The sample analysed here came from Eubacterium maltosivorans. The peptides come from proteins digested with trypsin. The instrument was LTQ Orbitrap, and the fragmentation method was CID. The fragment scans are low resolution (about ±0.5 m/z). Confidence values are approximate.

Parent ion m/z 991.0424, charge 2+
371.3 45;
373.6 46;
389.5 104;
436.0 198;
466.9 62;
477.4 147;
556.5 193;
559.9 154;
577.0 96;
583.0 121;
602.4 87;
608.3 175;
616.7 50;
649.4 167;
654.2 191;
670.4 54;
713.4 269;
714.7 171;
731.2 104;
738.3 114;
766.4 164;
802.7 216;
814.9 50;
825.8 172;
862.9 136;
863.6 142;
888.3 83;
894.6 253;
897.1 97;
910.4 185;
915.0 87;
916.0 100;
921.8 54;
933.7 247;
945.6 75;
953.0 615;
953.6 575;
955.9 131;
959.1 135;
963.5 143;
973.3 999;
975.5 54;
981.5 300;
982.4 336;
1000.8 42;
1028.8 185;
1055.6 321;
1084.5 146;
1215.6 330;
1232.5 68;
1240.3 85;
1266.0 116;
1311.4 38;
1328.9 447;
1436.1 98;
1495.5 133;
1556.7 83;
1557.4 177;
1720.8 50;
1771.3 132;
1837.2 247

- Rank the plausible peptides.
  IPLTDILMMPDAAILEPK
Match confidence: 99%

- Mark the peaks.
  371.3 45 [unknown];
373.6 46 [y3];
389.5 104 [unknown];
436.0 198 [unknown];
466.9 62 [unknown];
477.4 147 [y9^2+];
556.5 193 [unknown];
559.9 154 [unknown];
577.0 96 [unknown];
583.0 121 [unknown];
602.4 87 [unknown];
608.3 175 [y11^2+];
616.7 50 [unknown];
649.4 167 [unknown];
654.2 191 [unknown];
670.4 54 [y6];
713.4 269 [unknown];
714.7 171 [unknown];
731.2 104 [unknown];
738.3 114 [unknown];
766.4 164 [b7];
802.7 216 [unknown];
814.9 50 [unknown];
825.8 172 [unknown];
862.9 136 [unknown];
863.6 142 [unknown];
888.3 83 [unknown];
894.6 253 [unknown];
897.1 97 [unknown];
910.4 185 [unknown];
915.0 87 [unknown];
916.0 100 [unknown];
921.8 54 [unknown];
933.7 247 [unknown];
945.6 75 [unknown];
953.0 615 [unknown];
953.6 575 [y9];
955.9 131 [unknown];
959.1 135 [unknown];
963.5 143 [unknown];
973.3 999 [unknown];
975.5 54 [unknown];
981.5 300 [unknown];
982.4 336 [prec-18^2+];
1000.8 42 [a9];
1028.8 185 [b9];
1055.6 321 [unknown];
1084.5 146 [y10];
1215.6 330 [y11];
1232.5 68 [unknown];
1240.3 85 [unknown];
1266.0 116 [unknown];
1311.4 38 [unknown];
1328.9 447 [y12];
1436.1 98 [unknown];
1495.5 133 [unknown];
1556.7 83 [y14];
1557.4 177 [unknown];
1720.8 50 [unknown];
1771.3 132 [unknown];
1837.2 247 [unknown]

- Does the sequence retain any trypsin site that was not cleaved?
  No, none.